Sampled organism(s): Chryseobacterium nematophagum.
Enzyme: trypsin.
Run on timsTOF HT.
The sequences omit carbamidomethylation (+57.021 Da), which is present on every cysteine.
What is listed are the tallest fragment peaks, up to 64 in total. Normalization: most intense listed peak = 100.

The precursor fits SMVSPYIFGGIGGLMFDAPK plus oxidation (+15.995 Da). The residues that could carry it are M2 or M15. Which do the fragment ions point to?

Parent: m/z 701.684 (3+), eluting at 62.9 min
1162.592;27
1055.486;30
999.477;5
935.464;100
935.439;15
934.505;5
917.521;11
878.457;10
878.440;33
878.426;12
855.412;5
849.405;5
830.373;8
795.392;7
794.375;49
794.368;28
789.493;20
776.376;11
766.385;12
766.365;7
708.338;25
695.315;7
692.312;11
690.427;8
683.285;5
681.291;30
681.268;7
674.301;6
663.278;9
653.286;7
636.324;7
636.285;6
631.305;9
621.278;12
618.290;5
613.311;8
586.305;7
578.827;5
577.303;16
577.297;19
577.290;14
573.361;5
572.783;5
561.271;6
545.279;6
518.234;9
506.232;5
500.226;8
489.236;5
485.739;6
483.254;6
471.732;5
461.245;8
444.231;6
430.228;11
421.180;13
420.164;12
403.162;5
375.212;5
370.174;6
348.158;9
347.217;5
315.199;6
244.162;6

What is seen for b7 at 794.375, y8 at 878.440 and y9 at 935.464 fits M2 and does not fit M15. The residue carrying it is M2: SM[Oxidation]VSPYIFGGIGGLMFDAPK.

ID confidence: secure, 99%
Annotation: y9 at 935.464, b7 at 794.375, y8 at 878.440, b6 at 681.291, b10 at 1055.486, y12 at 1162.592, y6 at 708.338, y5 at 577.297, a7 at 766.385, y4 at 430.228, b6-H2O at 663.278, int(SPY) at 348.158, y2 at 244.162, y3 at 315.199, b4-H2O at 403.162